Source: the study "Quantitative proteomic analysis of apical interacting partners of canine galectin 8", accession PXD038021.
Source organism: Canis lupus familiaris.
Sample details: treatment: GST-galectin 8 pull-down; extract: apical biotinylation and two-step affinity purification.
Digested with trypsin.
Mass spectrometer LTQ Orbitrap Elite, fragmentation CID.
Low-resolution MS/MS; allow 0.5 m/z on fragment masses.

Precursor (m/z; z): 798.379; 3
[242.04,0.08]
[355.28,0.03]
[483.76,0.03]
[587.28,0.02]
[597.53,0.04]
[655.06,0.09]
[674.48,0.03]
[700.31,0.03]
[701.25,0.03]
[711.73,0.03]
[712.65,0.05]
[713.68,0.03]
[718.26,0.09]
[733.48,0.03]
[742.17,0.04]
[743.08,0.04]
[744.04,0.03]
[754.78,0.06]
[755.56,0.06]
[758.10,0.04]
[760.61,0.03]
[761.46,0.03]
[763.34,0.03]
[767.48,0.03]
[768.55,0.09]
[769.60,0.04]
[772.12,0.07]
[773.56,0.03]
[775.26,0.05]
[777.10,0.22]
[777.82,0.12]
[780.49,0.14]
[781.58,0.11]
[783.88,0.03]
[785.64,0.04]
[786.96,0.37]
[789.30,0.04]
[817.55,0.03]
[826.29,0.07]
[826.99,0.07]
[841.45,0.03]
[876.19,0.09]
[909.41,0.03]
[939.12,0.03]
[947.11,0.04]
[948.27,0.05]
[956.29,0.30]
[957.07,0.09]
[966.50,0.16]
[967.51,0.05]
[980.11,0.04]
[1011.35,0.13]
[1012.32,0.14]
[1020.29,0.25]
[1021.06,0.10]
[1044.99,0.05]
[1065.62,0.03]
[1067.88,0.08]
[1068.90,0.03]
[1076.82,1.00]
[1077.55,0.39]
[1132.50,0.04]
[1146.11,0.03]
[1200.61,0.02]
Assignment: LQIQC[+57.0215]VVEDDKVGTDM[+15.9949]LEER
Chance of being right: 99%
Elemental formula: C98H165N27O38S2
Theoretical neutral mass: 2392.1250 Da
Share of listed intensity explained: 47%
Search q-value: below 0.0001
Source protein: Elongation factor 1-beta (EEF1B2, A0A8P0TTN3)
Species: Canis lupus
Measured neutral mass: 2392.115 Da
Fragment ions:
mz,ion
242.04,b2
355.28,b3
597.53,y10^2+
655.06,y11^2+
718.26,y18^3+
777.10,y13^2+
826.29,y14^2+
841.45,b7
876.19,y15^2+
909.41,y7
956.29,y16^2+
966.50,y8
967.51,y8 13C
1011.35,y17-18^2+ or y17-17^2+
1020.29,y17^2+
1065.62,y9
1076.82,y18^2+
1200.61,b10